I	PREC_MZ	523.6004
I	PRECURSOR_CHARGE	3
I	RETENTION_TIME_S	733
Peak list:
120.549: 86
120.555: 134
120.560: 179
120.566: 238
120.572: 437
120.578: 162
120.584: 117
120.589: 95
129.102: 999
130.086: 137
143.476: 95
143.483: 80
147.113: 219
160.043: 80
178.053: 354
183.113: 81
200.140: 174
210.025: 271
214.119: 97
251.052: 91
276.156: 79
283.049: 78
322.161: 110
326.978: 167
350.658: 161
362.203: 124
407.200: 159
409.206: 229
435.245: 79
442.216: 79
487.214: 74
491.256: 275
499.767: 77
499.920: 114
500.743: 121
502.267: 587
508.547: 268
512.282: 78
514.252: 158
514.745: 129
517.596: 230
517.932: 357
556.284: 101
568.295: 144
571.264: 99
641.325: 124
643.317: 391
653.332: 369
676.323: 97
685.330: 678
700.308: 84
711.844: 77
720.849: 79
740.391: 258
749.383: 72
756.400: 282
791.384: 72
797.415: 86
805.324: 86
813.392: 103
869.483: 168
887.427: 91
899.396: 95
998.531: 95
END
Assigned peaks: 129.10 y1-H2O, 130.09 y1-NH3, 147.11 y1, 183.11 b2-NH3, 200.14 b2, 322.16 y6 2+, 350.66 b6 2+, 362.20 y4, 407.20 b7 2+, 435.25 y8 2+, 491.26 y9-NH3 2+, 499.77 y9 2+, 499.92 y13 3+, 502.27 p-CH4SO 3+, 517.60 p-H2O 3+, 517.93 p-H2O 3+ isotope, 556.28 y5, 568.30 y10 2+, 571.26 b5, 643.32 y6, 653.33 y12-CH4SO 2+, 676.32 y12-H2O 2+, 685.33 y12 2+, 700.31 b6, 711.84 b13 2+, 749.38 y13 2+, 756.40 y7, 813.39 b7, 869.48 y8, 998.53 y9
Top hit: AKSM(ox)HELISH(cam)GGTK - 75%
Neutral mass: 1567.779 Da

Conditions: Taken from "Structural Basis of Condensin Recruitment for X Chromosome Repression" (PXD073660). The sample derives from Caenorhabditis elegans. Sample details: treatment: BS3 cross-linking; dose: 0.5 mM BS3; extract: in-gel trypsin digest of cross-linked bands. Digested with trypsin. The peptides were measured on Orbitrap Ascend.